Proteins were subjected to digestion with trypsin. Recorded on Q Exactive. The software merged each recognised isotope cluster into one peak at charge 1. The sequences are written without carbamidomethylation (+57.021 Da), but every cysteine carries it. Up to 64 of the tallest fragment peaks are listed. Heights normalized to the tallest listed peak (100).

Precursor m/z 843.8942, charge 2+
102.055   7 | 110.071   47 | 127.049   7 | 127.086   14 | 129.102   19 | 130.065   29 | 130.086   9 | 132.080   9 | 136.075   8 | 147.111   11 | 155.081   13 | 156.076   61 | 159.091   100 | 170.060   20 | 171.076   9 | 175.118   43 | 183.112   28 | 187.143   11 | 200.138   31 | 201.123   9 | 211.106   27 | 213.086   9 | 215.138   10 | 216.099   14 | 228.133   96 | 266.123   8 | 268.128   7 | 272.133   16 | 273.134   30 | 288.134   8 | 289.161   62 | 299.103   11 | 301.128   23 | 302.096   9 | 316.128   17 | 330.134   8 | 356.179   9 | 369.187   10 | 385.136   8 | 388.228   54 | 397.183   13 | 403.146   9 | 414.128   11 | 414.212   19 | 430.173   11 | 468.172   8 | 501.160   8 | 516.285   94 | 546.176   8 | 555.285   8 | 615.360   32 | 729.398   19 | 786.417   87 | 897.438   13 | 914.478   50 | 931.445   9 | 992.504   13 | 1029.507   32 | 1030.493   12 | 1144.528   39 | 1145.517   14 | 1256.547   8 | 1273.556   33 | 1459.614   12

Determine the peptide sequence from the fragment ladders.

The 2+ precursor ion, m/z 843.8942, has neutral mass 1685.774 Da.

The y ladder begins at 19.018 (water plus a proton) and is read from the C-terminus:
y1 175.118: +156.100 = R
y2 289.161: +114.043 = N
y3 388.228: +99.067 = V
y4 516.285: +128.057 = Q
y5 615.360: +99.075 = V
y6 729.398: +114.038 = N
y7 786.417: +57.019 = G
y8 914.478: +128.061 = Q
y9 1029.507: +115.029 = D
y10 1144.528: +115.021 = D
End of the y ladder to MH+: 542.25 = a stretch of undetermined residues

From a start of one proton (1.007), the b ions read from the N-terminal end:
b2 228.133: +227.126 = a mass that would fit A + R, or L/I + N, or Q + V
b3 414.212: +186.079 = W

From b 414.212, y 1144.528 and the neutral mass: 129.05 = E

So far the sequence reads [gap 227.126]WEDDQGNVQVNR, with masses in place of the unread parts.

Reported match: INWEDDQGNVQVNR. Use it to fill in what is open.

Gap 227.126 -> IN (227.127)
Its calculated mass is 1685.776 Da, and the precursor gives 1685.774.

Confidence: 99%
Explained peaks:
  159.091 immonium W
  228.133 b2
  516.285 y4
  786.417 y7
  289.161 y2
  388.228 y3
  914.478 y8
  175.118 y1
  1144.528 y10
  1029.507 y9
  615.360 y5
  200.138 a2
  273.134 internal NW-CO
  211.106 b2-NH3
  301.128 internal NW
  729.398 y6
  414.212 b3
  316.128 internal WE
  272.133 y2-NH3
  397.183 b3-NH3
  430.173 internal NWE
  288.134 internal WE-CO
  546.176 internal WEDD
  1256.547 y11-NH3
  102.055 immonium E